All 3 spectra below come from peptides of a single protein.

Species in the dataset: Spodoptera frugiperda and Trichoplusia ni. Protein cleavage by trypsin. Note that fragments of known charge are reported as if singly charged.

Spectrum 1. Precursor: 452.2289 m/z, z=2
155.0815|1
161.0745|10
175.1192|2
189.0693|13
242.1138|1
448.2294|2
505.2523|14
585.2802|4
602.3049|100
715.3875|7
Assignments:
y1 175.1192
y3 448.2294
y4 505.2523
y5 602.3049
y6 715.3875
b2 189.0693
y5-NH3 585.2802
a2 161.0745
int. PG 155.0815
int. PGS 242.1138
What it could be:
* GMLPGSWR | 99%

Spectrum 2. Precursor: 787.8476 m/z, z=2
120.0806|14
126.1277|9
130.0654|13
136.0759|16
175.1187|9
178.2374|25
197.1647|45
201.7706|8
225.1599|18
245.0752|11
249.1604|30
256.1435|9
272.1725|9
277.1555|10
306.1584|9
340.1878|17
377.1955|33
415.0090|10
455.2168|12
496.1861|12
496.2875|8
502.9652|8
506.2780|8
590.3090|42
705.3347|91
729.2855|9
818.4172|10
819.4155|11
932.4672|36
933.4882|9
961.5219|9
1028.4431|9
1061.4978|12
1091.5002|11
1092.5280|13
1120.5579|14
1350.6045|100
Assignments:
y1 175.1187
y2 306.1584
y3 377.1955
y5 590.3090
y6 705.3347
y7 818.4172
y8 932.4672
y9 1061.4978
b4-H2O 496.1861
What it could be:
* (pyro)-QWTDENIDNVAMR | 99%

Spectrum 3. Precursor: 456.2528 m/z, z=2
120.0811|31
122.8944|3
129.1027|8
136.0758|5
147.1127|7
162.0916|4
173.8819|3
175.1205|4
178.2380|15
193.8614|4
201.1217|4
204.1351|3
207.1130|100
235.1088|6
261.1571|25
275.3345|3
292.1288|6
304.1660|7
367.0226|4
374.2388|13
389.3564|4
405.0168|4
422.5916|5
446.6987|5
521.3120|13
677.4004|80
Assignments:
y1 147.1127
y2 204.1351
y3 261.1571
y4 374.2388
y5 521.3120
y7 677.4004
b2 235.1088
b3 292.1288
y1-H2O 129.1027
a2 207.1130
int. FGV 304.1660
imm. F 120.0811
What it could be:
* SFGVFLGGK | 99%

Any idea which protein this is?
Dynein heavy chain, cytoplasmic (LOC113503403, A0A7E5WLB6, Trichoplusia ni).